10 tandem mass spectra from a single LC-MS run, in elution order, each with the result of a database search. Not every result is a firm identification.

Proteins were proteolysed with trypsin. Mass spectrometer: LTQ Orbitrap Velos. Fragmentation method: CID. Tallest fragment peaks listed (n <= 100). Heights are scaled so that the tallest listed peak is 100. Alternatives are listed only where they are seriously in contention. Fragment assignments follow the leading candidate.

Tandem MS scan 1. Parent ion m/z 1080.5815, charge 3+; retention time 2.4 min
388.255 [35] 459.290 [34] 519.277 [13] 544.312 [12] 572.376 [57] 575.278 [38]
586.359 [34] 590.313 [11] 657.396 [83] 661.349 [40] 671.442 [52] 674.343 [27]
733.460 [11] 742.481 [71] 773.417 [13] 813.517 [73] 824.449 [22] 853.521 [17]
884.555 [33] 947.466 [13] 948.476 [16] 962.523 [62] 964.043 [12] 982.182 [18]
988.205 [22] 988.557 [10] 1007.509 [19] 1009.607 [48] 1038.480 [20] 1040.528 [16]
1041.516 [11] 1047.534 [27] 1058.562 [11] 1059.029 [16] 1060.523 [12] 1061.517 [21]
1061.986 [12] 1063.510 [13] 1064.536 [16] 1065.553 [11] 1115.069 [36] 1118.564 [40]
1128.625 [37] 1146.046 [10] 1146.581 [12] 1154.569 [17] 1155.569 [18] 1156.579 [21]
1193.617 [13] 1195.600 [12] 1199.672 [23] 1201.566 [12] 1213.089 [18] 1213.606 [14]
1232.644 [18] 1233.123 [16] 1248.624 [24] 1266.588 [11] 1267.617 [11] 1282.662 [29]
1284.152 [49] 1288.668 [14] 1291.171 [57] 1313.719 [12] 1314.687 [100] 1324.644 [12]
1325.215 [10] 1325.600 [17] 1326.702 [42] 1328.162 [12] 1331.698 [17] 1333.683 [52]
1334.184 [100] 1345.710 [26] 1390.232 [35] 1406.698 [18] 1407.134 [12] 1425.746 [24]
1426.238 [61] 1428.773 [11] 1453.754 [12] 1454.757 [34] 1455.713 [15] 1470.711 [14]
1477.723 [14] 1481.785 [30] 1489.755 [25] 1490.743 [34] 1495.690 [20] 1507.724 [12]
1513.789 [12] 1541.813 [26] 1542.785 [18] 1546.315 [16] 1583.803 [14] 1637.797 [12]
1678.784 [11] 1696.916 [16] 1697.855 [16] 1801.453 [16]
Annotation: 388.255: y4, 459.290: y5 +A, 572.376: y6 +I, 671.442: y7 +V, 742.481: y8 +A, 813.517: y9 +A, 884.555: y10 +A, 1128.625: y12 +DE, 1314.687: y14 +N(+0.98)A, 1541.813: y16 +NI, 1064.536: y22^2, 1115.069: y23^2 +T, 1291.171: y27^2, 586.359: b5, 657.396: b6 +A, 853.521: b8 +PV, 1009.607: b10 +GV, 1696.916: b17, 1282.662: y27-NH3^2
Peptide: YIPIVAPVGVTSEGEALNIN(+0.98)ADEAAAVIAGALK as its M+2 isotope (confidence 0.90)

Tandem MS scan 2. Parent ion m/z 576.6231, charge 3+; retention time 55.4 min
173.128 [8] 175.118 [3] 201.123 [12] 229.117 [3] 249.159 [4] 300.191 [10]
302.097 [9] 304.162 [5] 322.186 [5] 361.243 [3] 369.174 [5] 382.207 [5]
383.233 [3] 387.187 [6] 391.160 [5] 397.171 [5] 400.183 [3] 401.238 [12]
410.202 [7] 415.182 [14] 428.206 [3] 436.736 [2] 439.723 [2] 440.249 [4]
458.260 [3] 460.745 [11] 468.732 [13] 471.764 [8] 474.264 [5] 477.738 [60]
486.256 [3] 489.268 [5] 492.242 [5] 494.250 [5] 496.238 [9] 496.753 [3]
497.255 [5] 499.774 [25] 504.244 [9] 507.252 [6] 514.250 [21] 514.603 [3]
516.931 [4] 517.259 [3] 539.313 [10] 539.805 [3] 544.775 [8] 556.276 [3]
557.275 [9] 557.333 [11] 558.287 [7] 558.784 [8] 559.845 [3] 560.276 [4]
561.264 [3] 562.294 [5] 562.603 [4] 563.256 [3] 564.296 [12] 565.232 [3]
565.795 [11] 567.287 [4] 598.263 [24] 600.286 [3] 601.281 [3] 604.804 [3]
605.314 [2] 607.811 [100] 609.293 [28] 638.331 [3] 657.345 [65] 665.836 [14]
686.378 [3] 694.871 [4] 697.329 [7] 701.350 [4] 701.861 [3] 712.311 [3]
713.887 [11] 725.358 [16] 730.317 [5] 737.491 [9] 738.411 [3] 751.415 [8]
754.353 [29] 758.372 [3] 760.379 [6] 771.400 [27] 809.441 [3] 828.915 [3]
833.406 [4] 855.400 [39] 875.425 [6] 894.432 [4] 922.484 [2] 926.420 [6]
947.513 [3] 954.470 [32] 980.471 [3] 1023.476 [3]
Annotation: 499.774: y9^2, 564.296: y10^2 +E, 607.811: y11^2 +S, 657.345: y12^2 +V, 713.887: y13^2 +L, 771.400: y14^2 +D, 514.603: y14^3, 828.915: y15^2 +N(+0.98), 302.097: b3 +AN(+0.98)D, 415.182: b4 +L, 514.250: b5 +V, 601.281: b6 +S, 730.317: b7 +E, 492.242: b9^2 +PR, 397.171: b4-H2O, 496.238: b5-H2O, 712.311: b7-H2O, 387.187: a4, 486.256: a5, 300.191: int LVS
Peptide: AN(+0.98)DLVSEPRPFAPGEK (confidence 0.99)

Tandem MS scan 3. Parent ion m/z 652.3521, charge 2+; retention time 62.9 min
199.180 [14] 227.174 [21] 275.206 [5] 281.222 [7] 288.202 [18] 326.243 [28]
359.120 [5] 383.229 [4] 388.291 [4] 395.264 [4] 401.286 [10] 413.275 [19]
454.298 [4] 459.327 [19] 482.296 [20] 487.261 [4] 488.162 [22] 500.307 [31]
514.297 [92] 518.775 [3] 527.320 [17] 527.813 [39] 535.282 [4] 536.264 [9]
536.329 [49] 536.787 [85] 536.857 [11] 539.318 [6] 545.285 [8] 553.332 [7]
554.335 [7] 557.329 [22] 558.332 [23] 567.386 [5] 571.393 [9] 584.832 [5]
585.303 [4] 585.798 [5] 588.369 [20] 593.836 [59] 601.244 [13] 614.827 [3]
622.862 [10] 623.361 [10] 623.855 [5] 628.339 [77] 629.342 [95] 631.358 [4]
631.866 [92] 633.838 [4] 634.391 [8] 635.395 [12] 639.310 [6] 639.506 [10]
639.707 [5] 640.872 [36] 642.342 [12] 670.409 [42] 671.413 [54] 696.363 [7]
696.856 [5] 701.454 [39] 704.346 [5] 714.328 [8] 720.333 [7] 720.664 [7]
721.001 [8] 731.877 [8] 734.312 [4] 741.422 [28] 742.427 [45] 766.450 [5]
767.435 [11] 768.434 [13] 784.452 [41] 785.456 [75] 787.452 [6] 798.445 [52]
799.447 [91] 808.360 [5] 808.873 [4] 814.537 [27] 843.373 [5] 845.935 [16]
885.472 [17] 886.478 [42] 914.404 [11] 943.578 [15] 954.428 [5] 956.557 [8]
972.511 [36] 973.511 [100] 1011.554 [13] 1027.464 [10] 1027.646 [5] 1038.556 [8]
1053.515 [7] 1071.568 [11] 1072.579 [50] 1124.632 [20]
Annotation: 275.206: y2 +KK, 388.291: y3 +L, 459.327: y4 +A, 588.369: y5 +E, 701.454: y6 +L, 814.537: y7 +I, 943.578: y8 +E, 536.329: y9^2 +Q, 593.836: y10^2 +D, 359.120: b3 +DDQ, 488.162: b4 +E, 601.244: b5 +I, 714.328: b6 +L, 843.373: b7 +E, 914.404: b8 +A, 527.320: y9-H2O^2, 527.813: y9-NH3^2, 584.832: y10-H2O^2, 642.342: p-H2O^2
Peptide: DDQEILEALKK as its M+2 isotope (confidence 0.99)

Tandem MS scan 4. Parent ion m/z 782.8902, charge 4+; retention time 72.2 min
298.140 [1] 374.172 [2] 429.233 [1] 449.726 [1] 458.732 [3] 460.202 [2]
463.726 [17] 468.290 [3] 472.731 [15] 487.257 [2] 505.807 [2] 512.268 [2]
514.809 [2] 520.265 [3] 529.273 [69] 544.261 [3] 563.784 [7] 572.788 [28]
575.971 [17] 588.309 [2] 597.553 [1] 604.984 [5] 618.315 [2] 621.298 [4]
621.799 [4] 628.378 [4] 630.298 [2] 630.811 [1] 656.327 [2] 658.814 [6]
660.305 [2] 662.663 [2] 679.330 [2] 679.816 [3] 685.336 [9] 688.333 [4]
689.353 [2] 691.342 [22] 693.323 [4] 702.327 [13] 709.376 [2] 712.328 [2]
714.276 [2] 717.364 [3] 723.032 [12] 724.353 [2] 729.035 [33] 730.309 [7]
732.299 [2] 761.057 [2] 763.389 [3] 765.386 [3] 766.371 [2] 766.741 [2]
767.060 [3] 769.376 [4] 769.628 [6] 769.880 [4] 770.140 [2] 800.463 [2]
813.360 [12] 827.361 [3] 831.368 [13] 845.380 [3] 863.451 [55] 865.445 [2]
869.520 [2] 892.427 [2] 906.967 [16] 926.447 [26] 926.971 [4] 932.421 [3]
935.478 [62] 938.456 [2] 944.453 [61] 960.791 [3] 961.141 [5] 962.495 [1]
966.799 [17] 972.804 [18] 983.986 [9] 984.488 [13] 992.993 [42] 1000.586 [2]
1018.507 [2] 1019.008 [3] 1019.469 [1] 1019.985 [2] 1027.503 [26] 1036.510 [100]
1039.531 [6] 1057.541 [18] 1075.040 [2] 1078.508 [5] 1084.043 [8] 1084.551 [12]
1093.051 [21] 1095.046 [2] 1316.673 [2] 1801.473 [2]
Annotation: 765.386: y13^2, 863.451: y15^2 +PV, 575.971: y15^3, 906.967: y16^2 +S, 604.984: y16^3, 935.478: y17^2 +G, 992.993: y18^2 +D, 1036.510: y19^2 +S, 691.342: y19^3, 1093.051: y20^2 +I, 729.035: y20^3, 972.804: y27^3, 429.233: b4, 544.261: b5 +D, 831.368: b8 +GET, 944.453: b9 +I, 1057.541: b10 +I, 926.971: y17-NH3^2, 983.986: y18-H2O^2, 984.488: y18-NH3^2, 1027.503: y19-H2O^2, 1084.043: y20-H2O^2, 1084.551: y20-NH3^2, 813.360: b8-H2O, 926.447: b9-H2O, 1039.531: b10-H2O, 460.202: int TQET, 656.327: int PVTQET
Peptide: LVSEDGETIISDGSPVTQETLSQ(+0.98)ISEHKK (confidence 0.15); alternatively LVSEDGETIISDGSPVTQ(+0.98)ETLSQISEHKK (confidence 0.15); alternatively anything else (confidence 0.70)
Too few site-determining ions to place the modification firmly.

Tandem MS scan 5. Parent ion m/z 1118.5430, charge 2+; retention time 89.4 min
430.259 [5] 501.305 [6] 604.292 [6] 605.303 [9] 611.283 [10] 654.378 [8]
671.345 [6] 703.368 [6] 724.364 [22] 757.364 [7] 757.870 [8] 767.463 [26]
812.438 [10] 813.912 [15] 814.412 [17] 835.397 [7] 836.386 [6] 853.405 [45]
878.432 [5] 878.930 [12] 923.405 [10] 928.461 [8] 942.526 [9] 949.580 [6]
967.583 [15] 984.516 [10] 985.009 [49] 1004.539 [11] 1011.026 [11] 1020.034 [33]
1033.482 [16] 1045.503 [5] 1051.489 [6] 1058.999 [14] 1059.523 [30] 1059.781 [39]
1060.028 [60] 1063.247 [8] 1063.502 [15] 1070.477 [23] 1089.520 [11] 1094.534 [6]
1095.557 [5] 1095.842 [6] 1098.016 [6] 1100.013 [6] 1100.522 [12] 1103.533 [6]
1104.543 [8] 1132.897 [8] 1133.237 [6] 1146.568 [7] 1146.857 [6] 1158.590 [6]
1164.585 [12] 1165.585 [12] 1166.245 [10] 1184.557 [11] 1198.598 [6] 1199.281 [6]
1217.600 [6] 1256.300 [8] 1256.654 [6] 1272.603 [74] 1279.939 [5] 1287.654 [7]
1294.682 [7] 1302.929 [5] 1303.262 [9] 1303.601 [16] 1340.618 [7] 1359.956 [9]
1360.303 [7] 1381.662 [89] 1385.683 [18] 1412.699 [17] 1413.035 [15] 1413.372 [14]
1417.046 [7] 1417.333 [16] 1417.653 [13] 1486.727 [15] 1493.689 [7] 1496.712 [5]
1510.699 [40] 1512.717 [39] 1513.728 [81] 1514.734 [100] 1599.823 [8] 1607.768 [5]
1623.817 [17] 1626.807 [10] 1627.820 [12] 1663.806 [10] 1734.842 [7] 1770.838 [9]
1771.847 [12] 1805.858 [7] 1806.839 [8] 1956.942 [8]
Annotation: 430.259: y4, 501.305: y5 +A, 1033.482: y9, 1146.568: y10 +I, 1217.600: y11 +A, 1089.520: b11, 1417.653: y13-H2O
Peptide: SINVIGSESMAICNWEAPSVK as its M+1 isotope (confidence 0.45); alternatively anything else (confidence 0.55)

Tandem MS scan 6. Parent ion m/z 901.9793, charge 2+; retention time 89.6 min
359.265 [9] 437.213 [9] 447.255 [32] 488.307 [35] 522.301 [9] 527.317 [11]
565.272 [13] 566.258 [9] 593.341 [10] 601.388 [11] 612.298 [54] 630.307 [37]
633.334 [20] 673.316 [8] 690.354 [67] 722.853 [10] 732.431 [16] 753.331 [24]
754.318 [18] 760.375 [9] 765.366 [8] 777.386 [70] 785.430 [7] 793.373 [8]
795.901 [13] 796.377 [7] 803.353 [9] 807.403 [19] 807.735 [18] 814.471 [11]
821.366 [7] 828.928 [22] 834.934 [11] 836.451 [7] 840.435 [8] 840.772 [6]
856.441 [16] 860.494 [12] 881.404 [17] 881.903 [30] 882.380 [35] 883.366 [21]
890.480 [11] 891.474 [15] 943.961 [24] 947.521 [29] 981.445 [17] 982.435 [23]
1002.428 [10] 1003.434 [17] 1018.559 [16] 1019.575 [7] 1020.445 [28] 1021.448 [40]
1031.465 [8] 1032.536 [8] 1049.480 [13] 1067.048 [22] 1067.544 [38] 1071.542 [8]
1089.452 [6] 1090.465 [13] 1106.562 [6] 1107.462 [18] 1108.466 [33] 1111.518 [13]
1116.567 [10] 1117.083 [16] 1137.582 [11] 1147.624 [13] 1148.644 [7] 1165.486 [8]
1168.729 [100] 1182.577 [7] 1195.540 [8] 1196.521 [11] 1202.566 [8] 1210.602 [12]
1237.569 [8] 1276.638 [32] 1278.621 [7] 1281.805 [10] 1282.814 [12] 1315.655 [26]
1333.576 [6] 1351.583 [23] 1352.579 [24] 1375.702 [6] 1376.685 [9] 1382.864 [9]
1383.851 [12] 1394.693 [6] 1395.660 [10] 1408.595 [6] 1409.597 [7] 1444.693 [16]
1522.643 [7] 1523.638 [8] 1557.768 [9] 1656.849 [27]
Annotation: 359.265: y3 +LVK, 488.307: y4 +E, 601.388: y5 +L, 732.431: y6 +M, 860.494: y7 +Q, 947.521: y8 +S, 1018.559: y9 +A, 1276.638: y11 +EQ(+0.98), 1375.702: y12 +V, 795.901: y14^2 +SQ, 527.317: b5, 856.441: b8 +EQ(+0.98)A, 1071.542: b10 +SQ, 1202.566: b11 +M, 1315.655: b12 +L, 1444.693: b13 +E, 1557.768: b14 +L, 1656.849: b15 +V, 630.307: y11-NH3^2
Peptide: LVSQVEQ(+0.98)ASQMLELVK (confidence 0.98)

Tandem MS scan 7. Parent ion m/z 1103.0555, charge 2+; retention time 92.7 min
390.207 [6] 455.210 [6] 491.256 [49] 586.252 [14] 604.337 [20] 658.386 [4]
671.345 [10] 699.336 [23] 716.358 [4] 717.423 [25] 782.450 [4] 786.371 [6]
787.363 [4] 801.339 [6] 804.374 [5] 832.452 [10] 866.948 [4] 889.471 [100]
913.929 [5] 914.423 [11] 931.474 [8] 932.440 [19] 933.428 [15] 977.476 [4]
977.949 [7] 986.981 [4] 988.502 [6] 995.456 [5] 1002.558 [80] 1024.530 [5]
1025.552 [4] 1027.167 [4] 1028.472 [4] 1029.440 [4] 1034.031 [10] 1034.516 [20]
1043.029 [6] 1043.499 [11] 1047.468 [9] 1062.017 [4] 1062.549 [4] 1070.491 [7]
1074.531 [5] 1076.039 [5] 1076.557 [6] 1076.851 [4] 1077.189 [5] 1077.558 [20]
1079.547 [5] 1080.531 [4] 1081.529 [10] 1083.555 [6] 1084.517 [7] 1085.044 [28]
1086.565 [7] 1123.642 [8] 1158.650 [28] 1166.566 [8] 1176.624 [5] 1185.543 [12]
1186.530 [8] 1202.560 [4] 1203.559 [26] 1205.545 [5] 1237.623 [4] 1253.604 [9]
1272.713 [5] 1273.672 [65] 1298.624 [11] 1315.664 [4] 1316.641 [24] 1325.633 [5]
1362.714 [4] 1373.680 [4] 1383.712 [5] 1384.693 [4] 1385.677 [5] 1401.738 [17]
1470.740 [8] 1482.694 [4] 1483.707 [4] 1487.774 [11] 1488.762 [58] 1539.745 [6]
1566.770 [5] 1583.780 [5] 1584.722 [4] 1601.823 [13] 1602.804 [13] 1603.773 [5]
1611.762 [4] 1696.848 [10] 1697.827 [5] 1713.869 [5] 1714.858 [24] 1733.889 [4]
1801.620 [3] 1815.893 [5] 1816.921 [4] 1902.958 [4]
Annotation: 390.207: y4, 491.256: y5 +T, 604.337: y6 +I, 717.423: y7 +L, 832.452: y8 +D, 889.471: y9 +G, 1002.558: y10 +L, 1158.650: y12 +GV, 1273.672: y13 +N(+0.98), 1401.738: y14 +Q, 1488.762: y15 +S, 1601.823: y16 +I, 866.948: y17^2 +M, 931.474: y18^2 +E, 804.374: b7, 932.440: b8 +Q, 1047.468: b9 +N(+0.98), 1203.559: b11 +GV, 1316.641: b12 +L, 1373.680: b13 +G, 1714.858: b16 +DLI, 1815.893: b17 +T, 1902.958: b18 +S, 1383.712: y14-H2O, 1384.693: y14-NH3, 1470.740: y15-H2O, 455.210: b4-H2O, 586.252: b5-H2O, 699.336: b6-H2O, 786.371: b7-H2O, 787.363: b7-NH3, 914.423: b8-H2O, 1029.440: b9-H2O, 1185.543: b11-H2O, 1186.530: b11-NH3, 1298.624: b12-H2O, 1583.780: b15-H2O, 1584.722: b15-NH3, 1696.848: b16-H2O, 1697.827: b16-NH3
Peptide: Q(+0.98)TLEMISQN(+0.98)GVLGDLITSGAR (confidence 0.95)

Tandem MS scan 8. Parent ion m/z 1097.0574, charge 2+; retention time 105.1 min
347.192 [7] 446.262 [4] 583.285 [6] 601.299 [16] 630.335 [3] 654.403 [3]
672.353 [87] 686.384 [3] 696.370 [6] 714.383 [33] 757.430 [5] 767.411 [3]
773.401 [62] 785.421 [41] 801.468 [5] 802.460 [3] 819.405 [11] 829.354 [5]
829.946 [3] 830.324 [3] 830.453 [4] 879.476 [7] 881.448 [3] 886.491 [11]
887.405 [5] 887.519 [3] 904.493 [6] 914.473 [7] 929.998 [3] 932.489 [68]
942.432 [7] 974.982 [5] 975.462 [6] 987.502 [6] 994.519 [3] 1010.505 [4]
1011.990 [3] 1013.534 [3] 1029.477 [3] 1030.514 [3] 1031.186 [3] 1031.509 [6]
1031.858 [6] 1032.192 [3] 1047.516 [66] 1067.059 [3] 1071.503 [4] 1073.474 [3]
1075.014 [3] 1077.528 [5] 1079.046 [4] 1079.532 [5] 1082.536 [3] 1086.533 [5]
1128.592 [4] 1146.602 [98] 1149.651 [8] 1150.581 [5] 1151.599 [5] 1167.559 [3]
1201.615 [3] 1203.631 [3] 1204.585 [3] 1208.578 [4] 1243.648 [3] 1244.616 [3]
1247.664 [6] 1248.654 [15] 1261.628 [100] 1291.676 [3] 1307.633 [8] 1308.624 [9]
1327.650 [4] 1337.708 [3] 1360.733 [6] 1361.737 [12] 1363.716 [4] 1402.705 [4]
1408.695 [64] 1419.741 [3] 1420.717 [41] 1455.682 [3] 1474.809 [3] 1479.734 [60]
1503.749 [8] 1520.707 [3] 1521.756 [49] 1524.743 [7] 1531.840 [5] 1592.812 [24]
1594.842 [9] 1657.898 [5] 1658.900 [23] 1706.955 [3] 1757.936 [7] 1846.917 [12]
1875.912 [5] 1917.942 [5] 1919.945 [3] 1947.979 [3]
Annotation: 347.192: y3 +AEK, 446.262: y4 +V, 672.353: y6 +PE, 773.401: y7 +T, 886.491: y8 +L, 1146.602: y10 +PY, 1261.628: y11 +D, 1408.695: y12 +F, 1479.734: y13 +A, 1592.812: y14 +I, 601.299: b6, 714.383: b7 +I, 785.421: b8 +A, 932.489: b9 +F, 1047.516: b10 +D, 1307.633: b12 +PY, 1420.717: b13 +L, 1521.756: b14 +T, 1846.917: b17 +PEV, 1917.942: b18 +A, 1128.592: y10-H2O, 583.285: b6-H2O, 696.370: b7-H2O, 767.411: b8-H2O, 914.473: b9-H2O, 1402.705: b13-H2O, 1503.749: b14-H2O, 686.384: a7, 757.430: a8, 904.493: a9
Peptide: GIAMN(+0.98)IIAFDPYLTPEVAEK (confidence 0.95)

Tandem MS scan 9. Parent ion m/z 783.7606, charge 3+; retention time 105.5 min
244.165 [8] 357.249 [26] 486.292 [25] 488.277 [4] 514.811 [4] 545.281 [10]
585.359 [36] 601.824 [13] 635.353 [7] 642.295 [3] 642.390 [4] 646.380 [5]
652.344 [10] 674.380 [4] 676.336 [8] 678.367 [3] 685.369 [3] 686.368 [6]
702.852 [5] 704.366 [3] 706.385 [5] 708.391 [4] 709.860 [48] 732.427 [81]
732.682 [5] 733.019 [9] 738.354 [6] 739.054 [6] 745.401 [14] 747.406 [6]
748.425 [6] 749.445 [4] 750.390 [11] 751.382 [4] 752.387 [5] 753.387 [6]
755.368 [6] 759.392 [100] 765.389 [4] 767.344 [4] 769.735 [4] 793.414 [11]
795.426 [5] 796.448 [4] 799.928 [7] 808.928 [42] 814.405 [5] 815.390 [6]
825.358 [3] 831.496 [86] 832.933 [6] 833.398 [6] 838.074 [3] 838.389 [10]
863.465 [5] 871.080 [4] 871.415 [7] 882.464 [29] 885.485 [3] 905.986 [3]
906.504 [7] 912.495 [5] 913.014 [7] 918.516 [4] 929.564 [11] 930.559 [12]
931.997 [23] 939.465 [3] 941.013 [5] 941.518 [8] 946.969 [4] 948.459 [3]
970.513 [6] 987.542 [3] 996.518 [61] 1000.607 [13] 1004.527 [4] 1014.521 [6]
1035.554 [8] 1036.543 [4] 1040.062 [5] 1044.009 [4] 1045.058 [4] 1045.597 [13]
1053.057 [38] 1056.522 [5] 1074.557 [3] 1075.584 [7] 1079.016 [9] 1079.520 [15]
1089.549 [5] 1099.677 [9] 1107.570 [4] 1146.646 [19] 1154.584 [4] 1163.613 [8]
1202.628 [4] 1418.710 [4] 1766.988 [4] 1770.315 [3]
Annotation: 244.165: y2 +PK, 357.249: y3 +L, 486.292: y4 +E, 585.359: y5 +V, 732.427: y6 +F, 831.496: y7 +V, 930.559: y8 +V, 1045.597: y9 +D, 1146.646: y10 +T, 1040.062: y18^2, 704.366: b7, 1089.549: b10 +QKE, 545.281: b10^2, 1202.628: b11 +I, 601.824: b11^2, 652.344: b12^2 +T, 1418.710: b13 +D, 709.860: b13^2, 759.392: b14^2 +V, 808.928: b15^2 +V, 882.464: b16^2 +F, 931.997: b17^2 +V, 996.518: b18^2 +E, 1053.057: b19^2 +L, 686.368: y12-NH3^2, 814.405: b8-H2O, 815.390: b8-NH3, 750.390: b14-H2O^2, 799.928: b15-H2O^2
Peptide: VGITDFAQKEITDVVFVELPK as its M+1 isotope (confidence 0.99)

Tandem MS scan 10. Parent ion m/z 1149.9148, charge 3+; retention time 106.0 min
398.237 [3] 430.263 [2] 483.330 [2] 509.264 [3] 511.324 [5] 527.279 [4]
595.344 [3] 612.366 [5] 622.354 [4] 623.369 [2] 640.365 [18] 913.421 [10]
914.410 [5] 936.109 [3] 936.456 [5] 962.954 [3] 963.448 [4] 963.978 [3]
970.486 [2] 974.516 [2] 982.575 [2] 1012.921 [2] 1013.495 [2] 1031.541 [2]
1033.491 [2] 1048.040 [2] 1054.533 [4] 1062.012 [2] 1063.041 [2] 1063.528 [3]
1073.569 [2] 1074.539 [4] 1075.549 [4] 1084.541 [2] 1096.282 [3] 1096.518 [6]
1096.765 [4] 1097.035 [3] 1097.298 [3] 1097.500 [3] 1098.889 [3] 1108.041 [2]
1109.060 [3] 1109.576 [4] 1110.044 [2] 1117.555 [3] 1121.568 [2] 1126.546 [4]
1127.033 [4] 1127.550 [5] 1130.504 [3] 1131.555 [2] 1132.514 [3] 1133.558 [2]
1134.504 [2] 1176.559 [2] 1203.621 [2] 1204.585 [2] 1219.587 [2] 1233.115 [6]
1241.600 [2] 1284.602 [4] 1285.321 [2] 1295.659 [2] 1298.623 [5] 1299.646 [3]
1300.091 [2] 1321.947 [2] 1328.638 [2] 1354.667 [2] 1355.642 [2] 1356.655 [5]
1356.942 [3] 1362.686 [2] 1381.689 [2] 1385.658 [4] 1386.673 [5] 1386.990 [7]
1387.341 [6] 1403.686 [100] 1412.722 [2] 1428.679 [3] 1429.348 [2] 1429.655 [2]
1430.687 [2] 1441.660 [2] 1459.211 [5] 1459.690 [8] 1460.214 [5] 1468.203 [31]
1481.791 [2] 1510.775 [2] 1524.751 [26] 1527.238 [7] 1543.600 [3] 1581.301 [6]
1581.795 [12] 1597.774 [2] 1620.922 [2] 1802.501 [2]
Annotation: 913.421: y16^2, 962.954: y17^2 +V, 1062.012: y19^2 +VV, 1126.546: y20^2 +E, 1298.623: y23^2 +MNV, 1403.686: y25^2 +PI, 1468.203: y26^2 +E, 1524.751: y27^2 +L, 1581.301: y28^2 +I, 398.237: b5, 511.324: b6 +L, 640.365: b7 +E, 1459.211: y26-H2O^2, 1459.690: y26-NH3^2, 622.354: b7-H2O, 483.330: a6, 612.366: a7, 963.448: y17^2+i, 1581.795: y28^2+i
Peptide: AGGVILEPIMNVEVVVPEEYLGDTMGDLSSRR as its M+2 isotope (confidence 0.90)